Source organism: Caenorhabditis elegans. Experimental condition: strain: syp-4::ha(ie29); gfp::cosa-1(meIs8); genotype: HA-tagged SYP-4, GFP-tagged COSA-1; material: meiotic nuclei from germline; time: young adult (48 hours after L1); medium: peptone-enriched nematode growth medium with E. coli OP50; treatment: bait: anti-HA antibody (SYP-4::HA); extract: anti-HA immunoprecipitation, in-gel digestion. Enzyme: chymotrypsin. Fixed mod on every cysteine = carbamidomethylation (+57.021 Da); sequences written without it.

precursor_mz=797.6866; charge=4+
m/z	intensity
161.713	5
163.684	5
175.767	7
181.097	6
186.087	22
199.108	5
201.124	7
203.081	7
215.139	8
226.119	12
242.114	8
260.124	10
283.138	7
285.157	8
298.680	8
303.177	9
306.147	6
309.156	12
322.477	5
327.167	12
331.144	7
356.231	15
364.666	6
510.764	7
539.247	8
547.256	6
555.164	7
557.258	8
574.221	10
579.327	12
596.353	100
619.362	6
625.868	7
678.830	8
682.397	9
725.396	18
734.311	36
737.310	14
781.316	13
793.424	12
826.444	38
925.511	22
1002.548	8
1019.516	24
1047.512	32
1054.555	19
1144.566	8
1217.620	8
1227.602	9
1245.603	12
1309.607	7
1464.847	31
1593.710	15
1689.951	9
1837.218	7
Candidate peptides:
1. KNIPIKDLNVDITPQTETLEVTEPPVRQ	90%
Chemical formula: C140H235N37O47 | Calculated monoisotopic mass: 3186.7136 Da | Error: +1.2 ppm | Share of listed intensity explained: 51% | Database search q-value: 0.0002 | Protein: Electron transfer flavoprotein subunit beta (etfb-1, Q9TXI4) | Protein positions: 205-232 | Protein's organism: Caenorhabditis elegans
Labelled peaks: 181.097 int(TP-18); 199.108 int(TP); 201.124 int(VT); 215.139 int(IT); 226.119 b2-17; 298.680 y5^2; 303.177 y2; 309.156 int(TPQ-18); 327.167 int(TPQ); 356.231 b3; 557.258 int(PQTET); 579.327 y5-17; 596.353 y5; 682.397 b12^2; 725.396 y6; 793.424 precursor-17^4; 826.444 y7; 925.511 y8; 1054.555 y9; 1464.847 b13; 1689.951 b15